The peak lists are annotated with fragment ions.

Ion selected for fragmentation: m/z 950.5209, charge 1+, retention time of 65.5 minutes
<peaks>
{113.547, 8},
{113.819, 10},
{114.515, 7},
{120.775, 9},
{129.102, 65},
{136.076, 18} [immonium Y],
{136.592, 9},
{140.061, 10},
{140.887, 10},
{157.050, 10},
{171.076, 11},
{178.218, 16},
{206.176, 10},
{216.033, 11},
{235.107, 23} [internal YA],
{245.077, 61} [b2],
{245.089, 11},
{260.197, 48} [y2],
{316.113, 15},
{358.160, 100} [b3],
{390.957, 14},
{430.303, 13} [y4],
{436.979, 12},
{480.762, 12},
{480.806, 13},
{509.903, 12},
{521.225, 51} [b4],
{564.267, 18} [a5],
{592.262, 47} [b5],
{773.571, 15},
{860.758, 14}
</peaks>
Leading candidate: DELYAVKI
Confidence: firm, 99%
Alternatives: none close
Formula: C44H71N9O14 | Monoisotopic mass: 949.5120 Da | Precursor mass error: +1.7 ppm | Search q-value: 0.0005 | Precursor neutral mass: 949.514 Da

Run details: Organism(s): Homo sapiens. Experimental condition: extract: HLA-I bound peptides (immunoprecipitation). The workflow contained no protease digestion step. Fragmentation: HCD; instrument: Orbitrap Fusion Lumos.